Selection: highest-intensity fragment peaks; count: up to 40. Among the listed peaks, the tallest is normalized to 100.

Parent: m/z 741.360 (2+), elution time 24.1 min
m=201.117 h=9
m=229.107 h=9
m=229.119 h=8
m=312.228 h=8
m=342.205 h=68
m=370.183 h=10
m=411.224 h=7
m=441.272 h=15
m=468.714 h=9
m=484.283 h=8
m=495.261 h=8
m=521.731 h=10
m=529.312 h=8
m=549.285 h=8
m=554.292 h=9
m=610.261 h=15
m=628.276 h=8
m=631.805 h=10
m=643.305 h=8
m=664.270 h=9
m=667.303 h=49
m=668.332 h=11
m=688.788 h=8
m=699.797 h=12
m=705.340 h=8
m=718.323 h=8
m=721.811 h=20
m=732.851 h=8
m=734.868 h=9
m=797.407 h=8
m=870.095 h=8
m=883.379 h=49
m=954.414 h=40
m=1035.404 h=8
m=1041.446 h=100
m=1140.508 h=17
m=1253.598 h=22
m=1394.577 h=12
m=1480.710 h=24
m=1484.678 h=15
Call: VELVSASEGDAGGYK
Est. probability: 99%
Alternatives: none
PTMs: none; Matched intensity: 59%; Bond coverage: 7 of 14; Protein's organism: Brucella abortus; Observed mass: 1480.705 Da
What each peak is: [(495.26, "y5"), (667.30, "y7"), (883.38, "y9"), (954.41, "y10"), (1041.45, "y11"), (1140.51, "y12"), (1253.60, "y13"), (229.12, "b2"), (342.21, "b3"), (441.27, "b4"), (468.71, "y10-H2O 2+"), (797.41, "b8-H2O"), (732.85, "precursor-NH3 2+")]

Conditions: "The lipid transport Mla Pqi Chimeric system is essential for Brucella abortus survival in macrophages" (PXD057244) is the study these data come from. Biological source: Brucella abortus. Experimental condition: material: cell lysate; extract: Strep-tag affinity pull-down of MpcA (MagStrep XT beads). Proteolysis: trypsin. The mass spectrometer was timsTOF Pro.